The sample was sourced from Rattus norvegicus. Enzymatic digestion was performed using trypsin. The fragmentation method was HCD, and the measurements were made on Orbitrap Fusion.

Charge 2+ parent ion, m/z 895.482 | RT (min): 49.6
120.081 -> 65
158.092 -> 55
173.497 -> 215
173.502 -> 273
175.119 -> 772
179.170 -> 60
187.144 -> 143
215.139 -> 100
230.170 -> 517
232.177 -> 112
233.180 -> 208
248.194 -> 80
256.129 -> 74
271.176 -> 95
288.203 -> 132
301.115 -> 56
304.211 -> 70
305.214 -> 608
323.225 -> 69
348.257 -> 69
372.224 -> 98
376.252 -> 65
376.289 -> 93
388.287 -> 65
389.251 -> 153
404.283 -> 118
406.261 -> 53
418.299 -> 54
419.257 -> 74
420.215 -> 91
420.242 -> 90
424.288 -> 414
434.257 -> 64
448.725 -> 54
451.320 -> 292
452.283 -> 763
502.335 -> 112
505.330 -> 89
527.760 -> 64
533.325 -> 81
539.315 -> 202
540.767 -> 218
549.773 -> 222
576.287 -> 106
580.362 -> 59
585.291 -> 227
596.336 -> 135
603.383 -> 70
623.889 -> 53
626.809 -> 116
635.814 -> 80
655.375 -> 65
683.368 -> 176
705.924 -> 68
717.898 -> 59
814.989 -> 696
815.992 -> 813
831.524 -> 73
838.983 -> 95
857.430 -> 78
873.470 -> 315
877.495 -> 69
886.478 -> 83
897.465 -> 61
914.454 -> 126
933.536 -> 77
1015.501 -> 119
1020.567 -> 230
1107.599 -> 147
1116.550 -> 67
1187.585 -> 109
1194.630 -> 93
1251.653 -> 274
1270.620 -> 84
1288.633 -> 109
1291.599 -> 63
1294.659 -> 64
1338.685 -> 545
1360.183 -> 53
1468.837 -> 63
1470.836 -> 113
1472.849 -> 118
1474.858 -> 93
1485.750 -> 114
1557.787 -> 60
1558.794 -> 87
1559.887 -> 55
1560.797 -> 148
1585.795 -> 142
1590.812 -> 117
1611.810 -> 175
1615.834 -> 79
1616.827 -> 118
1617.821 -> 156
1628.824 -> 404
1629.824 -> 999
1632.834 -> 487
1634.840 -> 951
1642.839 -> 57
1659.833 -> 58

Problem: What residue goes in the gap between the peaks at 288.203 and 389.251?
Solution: The match is threonine (T): gap 101.048, residue mass 101.048.

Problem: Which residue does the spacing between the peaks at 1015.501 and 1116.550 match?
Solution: Gap: 101.049 | Match: threonine (T) | Residue mass: 101.048

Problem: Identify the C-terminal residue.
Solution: R = arginine.

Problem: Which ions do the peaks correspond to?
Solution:
ion	m/z
y1 +R	175.119
y2 +I	288.203
y3 +T	389.251
y4 +L	502.335
y5 +T	603.383
y9	933.536
y10 +S	1020.567
y11 +S	1107.599
y12 +S	1194.630
y13 +G	1251.653
y14 +S	1338.685
b1 +(tmtpro)-F	452.283
b2 +S	539.315
b3 +G	596.336
b4 +S	683.368
b6 +SS	857.430
b7 +G	914.454
b8 +T	1015.501
b9 +T	1116.550
b10 +A	1187.585
b11 +T	1288.633
y1-17	158.092
y2-17	271.176
y3-17	372.224
b11-18	1270.620
a1	424.288
a4	655.375
p-18^2+	886.478
imm(F)	120.081
cleaved tag	305.214

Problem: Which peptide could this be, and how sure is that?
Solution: (tmtpro)-FSGSSSGTTATLTIR - 0.99

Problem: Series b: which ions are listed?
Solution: b1, b2, b3, b4, b6, b7, b8, b9, b10 and b11.

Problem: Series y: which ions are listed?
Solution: y1, y2, y3, y4, y5, y9, y10, y11, y12, y13 and y14.